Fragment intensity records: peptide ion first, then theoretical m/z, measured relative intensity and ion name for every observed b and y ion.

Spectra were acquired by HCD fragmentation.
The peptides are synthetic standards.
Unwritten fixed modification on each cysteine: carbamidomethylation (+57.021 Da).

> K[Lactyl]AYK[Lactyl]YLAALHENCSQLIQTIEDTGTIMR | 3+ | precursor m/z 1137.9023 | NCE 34
175.119 100 y1
272.160 40 b2
435.224 50 b3
678.360 49 y6
922.430 37 y8
1035.514 26 y9
1136.562 31 y10
1264.620 38 y11
1377.704 37 y12

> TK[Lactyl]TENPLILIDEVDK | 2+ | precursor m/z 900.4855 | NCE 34
147.113 11 y1
262.140 29 y2
302.171 100 b2
361.208 11 y3
403.219 46 b3
490.251 21 y4
532.261 10 b4
605.278 40 y5
646.304 6 b5
718.362 32 y6
831.446 67 y7
856.441 6 b7
944.530 21 y8
969.525 4 b8
1057.614 9 y9
1082.609 5 b9
1154.667 73 y10
1268.710 18 y11
1397.752 11 y12
1498.800 28 y13

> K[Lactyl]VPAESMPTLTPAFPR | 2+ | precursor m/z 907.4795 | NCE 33
175.119 15 y1
272.172 4 y2
300.192 10 b2
397.245 1 b3
419.240 2 y3
468.282 1 b4
500.285 2 y9^2
587.330 17 y5
684.356 1 b6
688.378 8 y6
757.887 3 y14^2
801.462 4 y7
902.509 4 y8
999.562 100 y9
1130.603 14 y10
1217.635 19 y11
1346.677 11 y12
1417.714 7 y13
1514.767 49 y14